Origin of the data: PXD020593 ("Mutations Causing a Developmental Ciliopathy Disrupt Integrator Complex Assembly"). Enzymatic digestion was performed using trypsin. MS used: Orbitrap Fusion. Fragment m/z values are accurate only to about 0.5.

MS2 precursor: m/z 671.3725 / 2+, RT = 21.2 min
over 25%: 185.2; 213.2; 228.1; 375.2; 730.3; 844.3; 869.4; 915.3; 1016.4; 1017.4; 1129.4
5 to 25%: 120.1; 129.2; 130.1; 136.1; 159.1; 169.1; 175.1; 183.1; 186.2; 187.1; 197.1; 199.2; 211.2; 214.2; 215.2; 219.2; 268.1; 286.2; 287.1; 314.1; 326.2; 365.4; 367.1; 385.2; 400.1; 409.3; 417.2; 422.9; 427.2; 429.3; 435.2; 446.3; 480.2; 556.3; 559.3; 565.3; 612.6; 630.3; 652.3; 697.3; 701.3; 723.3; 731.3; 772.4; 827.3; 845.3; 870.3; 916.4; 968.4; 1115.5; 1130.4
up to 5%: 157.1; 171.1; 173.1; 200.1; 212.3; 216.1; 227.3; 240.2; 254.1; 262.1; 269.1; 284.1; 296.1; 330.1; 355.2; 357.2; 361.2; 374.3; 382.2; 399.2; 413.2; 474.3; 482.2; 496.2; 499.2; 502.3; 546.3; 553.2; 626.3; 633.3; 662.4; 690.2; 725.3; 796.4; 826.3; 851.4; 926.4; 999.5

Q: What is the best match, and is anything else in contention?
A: {"LVITANPSEIER": "99%"}

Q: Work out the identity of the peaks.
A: y1 175.1 | a2 185.2 | b2 213.2 | y2-H2O 286.2 | y2-NH3 287.1 | b3 326.2 | y6²⁺ 365.4 | y3-NH3 400.1 | b4-H2O 409.3 | y3 417.2 | b4 427.2 | b5-H2O 480.2 | y4 546.3 | y5 633.3 | y6 730.3 | y6 isotope 731.3 | b8 796.4 | y7-H2O 826.3 | y7-NH3 827.3 | y7 844.3 | y7 isotope 845.3 | y8 915.3 | y8 isotope 916.4 | y9-NH3 999.5 | y9 1016.4 | y9 isotope 1017.4 | y10 1129.4 | y10 isotope 1130.4

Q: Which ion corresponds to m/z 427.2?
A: The ion b4 gives the peak at m/z 427.2; it corresponds to the first 4 residues (LVIT), charge 1+.